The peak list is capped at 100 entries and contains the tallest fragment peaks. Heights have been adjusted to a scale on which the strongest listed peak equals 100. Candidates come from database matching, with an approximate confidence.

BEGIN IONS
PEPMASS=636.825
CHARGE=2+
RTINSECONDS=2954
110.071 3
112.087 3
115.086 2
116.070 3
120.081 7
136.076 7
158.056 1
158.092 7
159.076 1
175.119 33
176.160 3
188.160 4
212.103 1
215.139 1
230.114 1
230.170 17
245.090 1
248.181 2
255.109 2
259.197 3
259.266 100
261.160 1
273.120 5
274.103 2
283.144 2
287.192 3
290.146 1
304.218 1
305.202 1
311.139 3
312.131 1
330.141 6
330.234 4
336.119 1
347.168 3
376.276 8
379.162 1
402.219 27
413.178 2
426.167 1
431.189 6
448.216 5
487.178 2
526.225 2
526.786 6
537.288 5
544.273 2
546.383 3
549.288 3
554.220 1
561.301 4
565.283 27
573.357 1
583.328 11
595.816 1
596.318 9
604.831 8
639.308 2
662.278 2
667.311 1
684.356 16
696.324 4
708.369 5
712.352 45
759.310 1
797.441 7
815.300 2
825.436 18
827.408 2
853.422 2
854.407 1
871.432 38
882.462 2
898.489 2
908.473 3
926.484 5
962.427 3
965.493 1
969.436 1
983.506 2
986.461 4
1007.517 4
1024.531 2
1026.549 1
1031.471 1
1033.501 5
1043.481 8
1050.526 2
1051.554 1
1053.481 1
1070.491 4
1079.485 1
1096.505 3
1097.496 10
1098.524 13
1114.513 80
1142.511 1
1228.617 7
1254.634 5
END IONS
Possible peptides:
1. [TMT6plex]-GDYFLTGDR (near certain, 99%)
PTMs: a TMT 6/10/11-plex tag on the N-terminus; Calculated monoisotopic mass: 1271.6349 Da; Bonds covered: 8 of 8; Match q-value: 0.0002; From protein: Uncharacterized acyl--CoA ligase YtcI (ytcI, C0SPB0); Position in protein: 394-402; Organism: Bacillus subtilis
Fragment annotation: 112.09 is imm(R-NH3), 120.08 is imm(F), 136.08 is imm(Y), 158.09 is y1-NH3, 159.08 is int TG, 175.12 is y1, 215.14 is int LT, 230.17 is intact tag, 259.20 is a1, 261.16 is int FL, 273.12 is y2-NH3, 274.10 is int TGD, 283.14 is int YF-CO, 287.19 is b1, 290.15 is y2, 311.14 is int YF, 330.14 is y3-NH3, 347.17 is y3, 402.22 is b2, 426.17 is int DYF, 431.19 is y4-NH3, 448.22 is y4, 537.29 is a3, 544.27 is y5-NH3, 561.30 is y5, 565.28 is b3, 684.36 is a4, 708.37 is y6, 712.35 is b4, 797.44 is a5, 825.44 is b5, 853.42 is y7-H2O, 854.41 is y7-NH3, 871.43 is y7, 898.49 is a6, 908.47 is b6-H2O, 926.48 is b6, 965.49 is b7-H2O, 969.44 is y8-NH3, 983.51 is b7, 986.46 is y8, 1098.52 is b8

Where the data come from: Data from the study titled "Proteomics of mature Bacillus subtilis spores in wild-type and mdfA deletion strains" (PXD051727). The specimen is from Bacillus subtilis PY79. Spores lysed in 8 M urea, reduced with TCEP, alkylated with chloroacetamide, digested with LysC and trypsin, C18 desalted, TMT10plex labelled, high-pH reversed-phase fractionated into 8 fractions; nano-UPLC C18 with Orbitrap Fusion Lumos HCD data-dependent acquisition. Sample conditions: strain: PY79; material: mature spores; extract: high pH reversed-phase peptide fraction; fraction: 2. The peptides come from proteins digested with trypsin.